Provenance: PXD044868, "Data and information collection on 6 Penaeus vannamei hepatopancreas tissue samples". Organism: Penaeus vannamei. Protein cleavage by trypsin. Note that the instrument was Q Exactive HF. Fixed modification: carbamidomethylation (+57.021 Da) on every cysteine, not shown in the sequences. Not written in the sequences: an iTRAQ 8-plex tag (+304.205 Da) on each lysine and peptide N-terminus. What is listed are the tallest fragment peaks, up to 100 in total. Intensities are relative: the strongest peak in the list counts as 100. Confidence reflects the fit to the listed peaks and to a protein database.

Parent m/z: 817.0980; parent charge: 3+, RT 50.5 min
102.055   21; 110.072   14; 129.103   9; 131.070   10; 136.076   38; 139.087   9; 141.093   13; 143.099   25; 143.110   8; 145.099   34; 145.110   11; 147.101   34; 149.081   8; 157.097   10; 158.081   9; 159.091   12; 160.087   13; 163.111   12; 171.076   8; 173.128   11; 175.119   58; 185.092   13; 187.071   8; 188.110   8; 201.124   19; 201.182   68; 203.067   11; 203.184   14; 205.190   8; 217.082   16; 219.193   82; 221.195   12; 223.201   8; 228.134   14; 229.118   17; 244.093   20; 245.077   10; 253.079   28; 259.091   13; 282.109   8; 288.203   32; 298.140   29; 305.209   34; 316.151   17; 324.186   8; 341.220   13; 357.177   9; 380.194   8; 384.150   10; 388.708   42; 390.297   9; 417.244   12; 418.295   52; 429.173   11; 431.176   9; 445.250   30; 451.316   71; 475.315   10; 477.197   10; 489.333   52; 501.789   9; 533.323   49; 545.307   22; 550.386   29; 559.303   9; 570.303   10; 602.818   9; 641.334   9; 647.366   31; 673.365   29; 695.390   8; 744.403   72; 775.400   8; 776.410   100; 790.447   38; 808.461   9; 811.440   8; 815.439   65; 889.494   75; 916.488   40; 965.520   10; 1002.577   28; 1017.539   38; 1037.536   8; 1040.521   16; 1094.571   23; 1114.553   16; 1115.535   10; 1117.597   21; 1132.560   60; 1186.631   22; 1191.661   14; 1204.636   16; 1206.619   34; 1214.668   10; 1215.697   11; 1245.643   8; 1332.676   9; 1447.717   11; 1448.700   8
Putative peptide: no reliable match
Precursor neutral mass: 2448.272 Da